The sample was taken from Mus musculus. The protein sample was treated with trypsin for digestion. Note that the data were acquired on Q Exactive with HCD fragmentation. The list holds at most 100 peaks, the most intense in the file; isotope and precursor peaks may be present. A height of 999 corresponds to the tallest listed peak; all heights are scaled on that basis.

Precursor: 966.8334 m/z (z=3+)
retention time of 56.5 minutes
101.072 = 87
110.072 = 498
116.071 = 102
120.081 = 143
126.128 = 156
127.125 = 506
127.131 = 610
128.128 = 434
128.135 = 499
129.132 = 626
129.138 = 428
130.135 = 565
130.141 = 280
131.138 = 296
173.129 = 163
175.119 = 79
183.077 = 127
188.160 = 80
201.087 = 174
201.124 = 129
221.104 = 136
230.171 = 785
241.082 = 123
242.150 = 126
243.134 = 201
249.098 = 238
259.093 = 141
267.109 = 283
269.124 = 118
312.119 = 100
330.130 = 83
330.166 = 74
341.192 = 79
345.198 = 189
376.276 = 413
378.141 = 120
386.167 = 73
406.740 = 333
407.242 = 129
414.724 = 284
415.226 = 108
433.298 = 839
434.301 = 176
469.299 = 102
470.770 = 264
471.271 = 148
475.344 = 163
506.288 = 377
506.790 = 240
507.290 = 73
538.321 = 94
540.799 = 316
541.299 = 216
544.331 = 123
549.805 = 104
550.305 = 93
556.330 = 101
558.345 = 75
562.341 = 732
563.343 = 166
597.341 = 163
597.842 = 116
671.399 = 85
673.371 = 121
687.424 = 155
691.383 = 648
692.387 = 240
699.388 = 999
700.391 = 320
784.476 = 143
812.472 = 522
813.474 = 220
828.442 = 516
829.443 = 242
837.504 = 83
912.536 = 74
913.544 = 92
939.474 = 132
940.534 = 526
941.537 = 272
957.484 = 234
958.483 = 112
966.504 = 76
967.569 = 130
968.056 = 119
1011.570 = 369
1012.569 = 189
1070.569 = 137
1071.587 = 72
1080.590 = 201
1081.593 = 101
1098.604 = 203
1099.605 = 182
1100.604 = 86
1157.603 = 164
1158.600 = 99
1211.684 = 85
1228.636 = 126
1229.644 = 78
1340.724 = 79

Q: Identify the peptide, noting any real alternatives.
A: (tmt)-K(succ)LELQSALEEAEASLEHEEGK(tmt)
Match confidence: highly likely

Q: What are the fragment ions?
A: immonium Q 101.072, immonium H 110.072, tag reporter 126.128, tag reporter 127.125, tag reporter 127.131, tag reporter 128.128, tag reporter 128.135, tag reporter 129.132, tag reporter 129.138, tag reporter 130.135, tag reporter 130.141, tag reporter 131.138, tag ion 230.171, internal EEA-H2O 312.119, internal EEA 330.130, internal SLE 330.166, y1 376.276, y5++ 414.724, y5++ isotope 415.226, y2 433.298, y2 isotope 434.301, y3-H2O 544.331, y3 562.341, y3 isotope 563.343, y4-H2O 673.371, y4 691.383, y4 isotope 692.387, y5 828.442, y5 isotope 829.443, y6-H2O 939.474, y6 957.484, y6 isotope 958.483, y7 1070.569, y8 1157.603, y8 isotope 1158.600, y9 1228.636, y9 isotope 1229.644

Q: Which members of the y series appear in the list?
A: y1, y2, y3, y4, y5, y6, y7, y8 and y9.

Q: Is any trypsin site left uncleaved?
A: Count: 0.